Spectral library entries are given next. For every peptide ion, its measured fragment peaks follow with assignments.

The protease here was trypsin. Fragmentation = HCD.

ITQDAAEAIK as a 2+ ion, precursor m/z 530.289
[101.071,66.3%] Q immonium
[102.055,19.9%] E immonium
[110.071,24.4%]
[119.082,16.5%]
[120.081,14.2%]
[129.066,27.0%]
[129.102,89.1%] y1-H2O
[130.086,26.3%] y1-NH3
[136.076,100.0%]
[142.122,28.7%]
[143.118,11.3%]
[147.113,57.3%] y1
[157.097,22.3%]
[159.077,20.2%]
[173.092,10.2%]
[175.119,57.0%]
[186.124,19.8%]
[187.071,10.8%]
[187.144,83.0%] a2
[197.129,13.2%] b2-H2O
[201.087,11.5%]
[211.144,14.1%]
[215.139,49.1%] b2
[230.113,25.2%]
[233.092,13.7%]
[250.119,15.5%]
[256.166,11.5%]
[260.197,14.7%] y2
[261.157,14.4%]
[271.177,13.9%]
[272.125,10.9%] internal-AAE
[272.172,22.5%]
[287.134,10.8%]
[288.203,59.6%]
[292.130,18.1%]
[310.175,20.0%]
[331.234,28.7%] y3
[346.217,15.6%]
[348.190,12.5%]
[369.141,11.4%]
[414.215,34.6%] y8-H2O^2+
[434.706,15.7%]
[458.188,15.2%]
[460.278,18.2%] y4
[465.233,10.3%] y9-NH3^2+
[473.744,12.5%] y9^2+
[511.249,19.8%] b5-H2O
[513.315,18.7%]
[520.312,10.8%]
[521.312,12.7%]
[569.224,12.6%]
[573.254,17.8%]
[602.352,41.1%] y6
[640.314,11.1%]
[710.436,17.2%]
[717.378,96.7%] y7
[802.374,16.1%]
[803.376,49.6%]
[827.429,12.5%] y8-H2O
[828.411,51.5%] y8-NH3
[845.435,73.1%] y8
[902.442,9.9%]
[946.487,76.2%] y9
[959.464,41.0%]
Match probability: 99%

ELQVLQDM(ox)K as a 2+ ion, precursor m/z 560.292
[101.072,46.7%] Q immonium
[102.056,12.5%] a1
[110.072,54.9%]
[120.081,28.1%]
[129.103,100.0%] y1-H2O
[130.087,18.3%] y1-NH3
[136.076,50.9%]
[147.113,44.5%] y1
[157.098,12.8%]
[157.134,12.4%]
[173.129,14.3%]
[175.119,33.2%]
[183.114,15.0%]
[185.166,17.0%]
[197.129,36.2%]
[199.109,19.0%]
[200.140,14.2%]
[201.124,17.0%]
[212.104,13.1%]
[214.119,17.0%]
[215.139,56.0%] a2
[225.125,22.8%] b2-H2O
[227.103,14.9%]
[228.135,15.6%]
[234.146,12.7%]
[240.098,17.2%]
[242.151,14.9%]
[243.135,13.2%] b2
[255.146,15.1%]
[272.173,24.8%]
[294.148,24.3%] y2
[300.158,12.5%]
[301.130,12.9%]
[325.187,14.5%]
[353.183,59.9%] b3-H2O
[378.141,22.0%]
[385.257,14.3%]
[409.177,21.5%] y3
[431.767,32.9%]
[498.341,12.6%]
[504.239,84.3%]
[517.335,14.6%]
[520.211,15.2%] y4-NH3
[537.234,22.3%] y4
[542.310,17.1%]
[551.315,60.2%]
[551.806,42.2%]
[586.320,27.5%] y5-CH4SO
[612.383,45.7%]
[650.319,50.4%] y5
[652.332,17.6%]
[685.389,26.3%] y6-CH4SO
[718.357,13.6%]
[725.471,43.8%]
[749.389,31.4%] y6
[781.376,30.0%]
[813.442,12.2%]
[828.431,21.6%]
[860.423,16.1%] y7-NH3
[862.531,38.2%]
[910.419,37.9%]
[916.466,13.5%]
[936.477,24.6%]
[1007.481,26.4%]
Match probability: 99%

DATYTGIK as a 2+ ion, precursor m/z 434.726
[101.072,2.4%]
[102.055,2.0%]
[103.055,2.7%]
[110.072,5.7%]
[120.081,100.0%]
[129.102,6.6%] y1-H2O
[130.086,4.5%] y1-NH3
[136.076,29.7%] Y immonium
[141.066,3.0%]
[147.077,1.3%]
[147.113,7.3%] y1
[158.093,2.0%]
[159.077,15.4%] a2
[173.129,5.3%]
[175.119,9.8%]
[187.072,5.6%] b2
[187.144,5.7%]
[195.089,1.8%]
[201.124,1.6%] y4-NH3^2+
[204.135,4.6%]
[215.139,2.6%]
[225.099,3.1%]
[233.165,23.3%]
[237.124,4.2%]
[260.199,1.5%] y2
[261.160,4.9%]
[265.119,2.7%]
[283.144,21.5%]
[288.204,2.3%]
[311.141,1.8%]
[315.674,1.3%]
[317.217,2.5%] y3
[323.186,1.5%]
[332.690,1.3%] y6-H2O^2+
[336.129,3.0%]
[341.193,6.9%]
[354.141,2.9%]
[360.669,2.1%]
[363.199,11.2%]
[405.182,1.8%]
[411.165,2.0%]
[418.266,6.2%] y4
[423.193,1.4%]
[428.226,7.8%]
[429.234,1.5%]
[478.224,8.0%]
[489.216,1.4%]
[490.281,2.1%]
[499.201,1.3%]
[517.214,1.3%]
[538.271,1.8%]
[539.259,7.2%]
[547.298,4.5%]
[557.269,17.9%]
[581.329,5.6%] y5
[589.256,4.5%]
[601.283,1.4%]
[607.268,33.9%]
[630.344,1.3%]
[653.289,3.8%]
[667.349,3.0%]
[682.378,9.0%] y6
[702.337,1.6%]
[720.339,23.9%]
Match probability: 99%